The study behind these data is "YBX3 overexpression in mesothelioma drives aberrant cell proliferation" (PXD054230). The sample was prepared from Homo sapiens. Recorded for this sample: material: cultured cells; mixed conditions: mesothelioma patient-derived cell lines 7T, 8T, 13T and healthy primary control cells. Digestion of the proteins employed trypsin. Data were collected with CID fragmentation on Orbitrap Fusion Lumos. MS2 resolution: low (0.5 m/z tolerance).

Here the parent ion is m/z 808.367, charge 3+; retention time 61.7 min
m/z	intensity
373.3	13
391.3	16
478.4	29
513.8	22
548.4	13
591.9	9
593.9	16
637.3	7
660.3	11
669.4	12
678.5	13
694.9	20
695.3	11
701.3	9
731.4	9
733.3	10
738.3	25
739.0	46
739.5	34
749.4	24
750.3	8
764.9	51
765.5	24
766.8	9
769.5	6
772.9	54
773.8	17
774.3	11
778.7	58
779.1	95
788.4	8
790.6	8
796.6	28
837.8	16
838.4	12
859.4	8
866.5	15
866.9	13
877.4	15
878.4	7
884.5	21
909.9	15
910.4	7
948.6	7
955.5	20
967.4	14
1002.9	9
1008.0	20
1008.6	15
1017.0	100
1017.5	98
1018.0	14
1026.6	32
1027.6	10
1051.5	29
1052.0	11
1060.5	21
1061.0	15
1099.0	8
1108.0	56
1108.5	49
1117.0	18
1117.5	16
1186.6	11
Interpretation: (+304.21)-GGSYSQAAC(+57.02)SDSAQGSDVSLTA (very likely, 90%)
Mods: a TMTpro tag on the N-terminus and carbamidomethylation on C9; Formula: C91[13C]7H156N26[15N]2O41S; Bonds covered: 15 of 21; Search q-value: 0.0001; Neutral mass: 2422.079 Da
Peak annotations:
- y4-H2O+, 373.3
- y4+ or a2+, 391.3
- a3+ or b7++, 478.4
- b10++, 637.3
- b4+, 669.4
- b11++, 694.9
- y8-H2O+, 731.4
- b12++ or b5-H2O+, 738.3
- y8+, 749.4
- y8+ isotope, 750.3
- b13-H2O++, 764.9
- b14++, 837.8
- y9-H2O+, 859.4
- b15++ or b6-H2O+, 866.5
- y9+, 877.4
- y9+ isotope, 878.4
- b6+, 884.5
- b16++, 909.9
- y10+, 948.6
- b7+, 955.5
- b17++, 967.4
- b18++, 1017.0
- b8+, 1026.6
- b8+ isotope, 1027.6
- b19++, 1060.5
- b20-H2O++, 1108.0
- b20++, 1117.0
- b9+, 1186.6